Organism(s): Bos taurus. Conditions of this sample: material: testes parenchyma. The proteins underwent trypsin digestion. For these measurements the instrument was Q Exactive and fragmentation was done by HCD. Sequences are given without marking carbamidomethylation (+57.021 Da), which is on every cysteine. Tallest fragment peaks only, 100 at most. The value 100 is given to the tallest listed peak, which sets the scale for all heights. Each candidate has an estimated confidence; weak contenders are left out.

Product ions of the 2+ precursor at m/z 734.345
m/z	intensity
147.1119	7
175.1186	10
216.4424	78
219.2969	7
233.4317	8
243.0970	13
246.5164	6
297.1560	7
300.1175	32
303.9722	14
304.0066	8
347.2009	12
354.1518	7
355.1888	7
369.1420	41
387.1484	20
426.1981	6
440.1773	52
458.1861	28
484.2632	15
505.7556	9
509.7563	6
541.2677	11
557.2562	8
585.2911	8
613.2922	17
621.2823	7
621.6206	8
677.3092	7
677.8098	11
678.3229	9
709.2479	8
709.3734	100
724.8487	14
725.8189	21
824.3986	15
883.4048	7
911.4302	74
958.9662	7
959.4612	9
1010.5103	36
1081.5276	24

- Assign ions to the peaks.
  175.1186 [y(1)], 243.0970 [b(2)], 300.1175 [b(3)], 347.2009 [y(3)], 369.1420 [b(4)-H2O], 387.1484 [b(4)], 440.1773 [b(5)-H2O], 458.1861 [b(5)], 484.2632 [y(4)], 505.7556 [y(9)++], 541.2677 [y(10)++], 557.2562 [b(6)], 613.2922 [y(12)++], 677.8098 [y(13)++], 709.3734 [y(6)], 725.8189 [parent-NH3++], 824.3986 [y(7)], 911.4302 [y(8)], 1010.5103 [y(9)], 1081.5276 [y(10)]

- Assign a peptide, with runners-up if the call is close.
  (ac)-AEGSAVSDPQHATR, 0.99

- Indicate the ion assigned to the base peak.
  The annotation at m/z 709.3734 is y(6), which stands for the last 6 residues (PQHATR), charge 1+.